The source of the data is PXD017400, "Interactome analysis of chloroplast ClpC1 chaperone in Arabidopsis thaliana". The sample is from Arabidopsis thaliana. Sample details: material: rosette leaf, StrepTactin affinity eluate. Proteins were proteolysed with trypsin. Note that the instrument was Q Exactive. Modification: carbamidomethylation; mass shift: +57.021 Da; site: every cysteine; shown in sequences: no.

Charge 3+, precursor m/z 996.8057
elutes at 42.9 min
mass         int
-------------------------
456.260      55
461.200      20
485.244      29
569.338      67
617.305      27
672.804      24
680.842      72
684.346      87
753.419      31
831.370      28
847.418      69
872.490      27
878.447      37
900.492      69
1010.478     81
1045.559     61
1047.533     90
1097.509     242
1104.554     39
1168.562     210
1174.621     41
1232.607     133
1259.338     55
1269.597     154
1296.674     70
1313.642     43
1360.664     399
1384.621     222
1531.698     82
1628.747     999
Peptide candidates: {"DALRLPSFM(ox)GQQPFDTASYYAQFYR": "99%"}
PTMs: oxidation on M9 | Theoretical neutral mass: 2987.3912 Da | Explained intensity: 90% | Bond coverage: 17 of 24 | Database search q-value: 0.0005 | Measured neutral mass: 2987.395 Da | Order not fixed by the main ion series: D1-R4, P6-S7, A21-Q22, F23-R25
What each peak is:
1628.747	y13
1360.664	b12
1097.509	y8
1384.621	y11
1168.562	y9
1269.597	y10
1232.607	b11
1047.533	b9
684.346	y5
1531.698	y12
1010.478	y7
680.842	b12++
1296.674	b12-CH4SO
847.418	y6
900.492	b8
569.338	b5
456.260	b4
1104.554	b10
753.419	b7
485.244	y3